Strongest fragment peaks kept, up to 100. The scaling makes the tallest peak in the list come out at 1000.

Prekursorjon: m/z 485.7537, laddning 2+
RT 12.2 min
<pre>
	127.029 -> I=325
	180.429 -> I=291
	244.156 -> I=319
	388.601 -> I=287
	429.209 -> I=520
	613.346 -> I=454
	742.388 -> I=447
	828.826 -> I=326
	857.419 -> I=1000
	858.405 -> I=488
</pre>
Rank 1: IDEFKYR
Estimated confidence: near certain
Mods: none | Formula: C45H67N11O13 | Error: +0.9 ppm | Bonds covered: 3 of 6 | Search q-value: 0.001 | Protein match: Threonine--tRNA ligase (thrS, A0A4P9C758) | Observed mass: 969.493 Da | Residues the ladder does not order: F4-R7
Assigned peaks:
y(6)^2 429.209
y(4) 613.346
y(5) 742.388
y(6) 857.419

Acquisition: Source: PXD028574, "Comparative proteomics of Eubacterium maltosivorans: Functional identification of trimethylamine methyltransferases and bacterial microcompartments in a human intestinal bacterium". Derived from Eubacterium maltosivorans. Conditions of this sample: material: cells; medium: basal medium with 2.5 g/L peptone and 2.5 g/L yeast extract; treatment: carnitine; dose: 20 mM; time: late exponential phase. The proteins underwent trypsin digestion. Instrument: Orbitrap Exploris 480 (fragmentation by HCD).